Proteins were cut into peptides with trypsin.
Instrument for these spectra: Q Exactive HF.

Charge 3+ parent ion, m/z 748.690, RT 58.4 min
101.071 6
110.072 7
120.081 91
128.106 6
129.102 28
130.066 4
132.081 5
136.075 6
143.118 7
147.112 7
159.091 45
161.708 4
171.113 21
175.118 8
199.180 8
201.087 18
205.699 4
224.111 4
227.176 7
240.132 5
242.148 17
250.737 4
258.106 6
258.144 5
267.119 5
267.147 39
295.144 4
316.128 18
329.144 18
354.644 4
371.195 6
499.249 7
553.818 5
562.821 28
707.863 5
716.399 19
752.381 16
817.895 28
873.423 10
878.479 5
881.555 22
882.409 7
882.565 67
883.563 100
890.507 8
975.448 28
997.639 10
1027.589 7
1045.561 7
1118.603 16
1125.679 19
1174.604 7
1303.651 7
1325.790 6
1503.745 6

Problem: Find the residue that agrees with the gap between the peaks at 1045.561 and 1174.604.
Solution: Spacing 129.043 -> glutamate (E), residue mass 129.043.

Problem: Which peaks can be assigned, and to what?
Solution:
120.08 Imm-F
159.09 Imm-W
267.15 y4^2+
975.45 y15^2+
817.90 y13^2+
129.10 y1-H2O
752.38 y12^2+
873.42 y14-H2O^2+
147.11 y1
1174.60 y9
882.41 y14^2+
1045.56 y8
1303.65 y10
1503.75 y12
707.86 y11-H2O^2+
258.14 y2-H2O
295.14 b2
130.07 y2-NH3^2+

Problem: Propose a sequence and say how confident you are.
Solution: FFWEMAEEEGWIREKEK [0.99]

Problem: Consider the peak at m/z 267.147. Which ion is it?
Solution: m/z 267.147: y4^2+, the last 4 residues (EKEK), charge 2+.